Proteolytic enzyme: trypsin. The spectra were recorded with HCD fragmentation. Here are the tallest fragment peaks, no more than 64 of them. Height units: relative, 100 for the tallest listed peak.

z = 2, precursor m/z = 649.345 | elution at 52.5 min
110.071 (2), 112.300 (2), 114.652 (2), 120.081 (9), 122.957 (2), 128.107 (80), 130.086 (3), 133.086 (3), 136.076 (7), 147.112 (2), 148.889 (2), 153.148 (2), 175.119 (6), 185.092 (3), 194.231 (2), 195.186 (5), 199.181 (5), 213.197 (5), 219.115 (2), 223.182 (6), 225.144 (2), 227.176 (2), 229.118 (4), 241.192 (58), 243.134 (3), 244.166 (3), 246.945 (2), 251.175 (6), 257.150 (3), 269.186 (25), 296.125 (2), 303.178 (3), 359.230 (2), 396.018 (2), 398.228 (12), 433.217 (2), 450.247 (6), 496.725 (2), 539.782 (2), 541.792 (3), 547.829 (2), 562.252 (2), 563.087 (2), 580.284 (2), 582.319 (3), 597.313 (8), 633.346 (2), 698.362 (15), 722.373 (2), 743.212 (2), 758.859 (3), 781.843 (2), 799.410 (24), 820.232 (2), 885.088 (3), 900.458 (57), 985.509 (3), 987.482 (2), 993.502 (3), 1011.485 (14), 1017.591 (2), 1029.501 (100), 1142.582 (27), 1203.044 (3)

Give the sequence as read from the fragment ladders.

The precursor ion (m/z 649.345, charge 2+) has a neutral mass of 1296.675 Da.

y series (read from the C-terminus; start 19.018, water plus a proton):
y1 175.119: +156.101 = R
y2 303.178: +128.059 = Q
y3 450.247: +147.069 = F
y4 597.313: +147.066 = F
y5 698.362: +101.049 = T
y6 799.410: +101.048 = T
y7 900.458: +101.048 = T
y8 1029.501: +129.043 = E
y9 1142.582: +113.081 = L/I
Last y ion to whole peptide (MH+): 155.10 = L/I with the terminal +42.01

From a start of one proton (1.007), the b ions read from the N-terminal end:
b 269.186: +268.179 = a gap, left open
b 398.228: +129.042 = E

The spectrum matches [+42.0106]-ILETTTFFQR, whose calculated mass is 1296.671 Da. Telling L from I takes more than these masses.

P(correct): 0.99
Assigned peaks: 1029.501 [y8] | 128.107 [a1] | 241.192 [a2] | 900.458 [y7] | 1142.582 [y9] | 269.186 [b2] | 799.410 [y6] | 698.362 [y5] | 1011.485 [y8-H2O] | 398.228 [b3] | 120.081 [imm(F)] | 597.313 [y4] | 450.247 [y3] | 175.119 [y1] | 251.175 [b2-H2O] | 243.134 [internal-LE] | 303.178 [y2] | 582.319 [b5-H2O] | 433.217 [y3-NH3] | 580.284 [y4-NH3]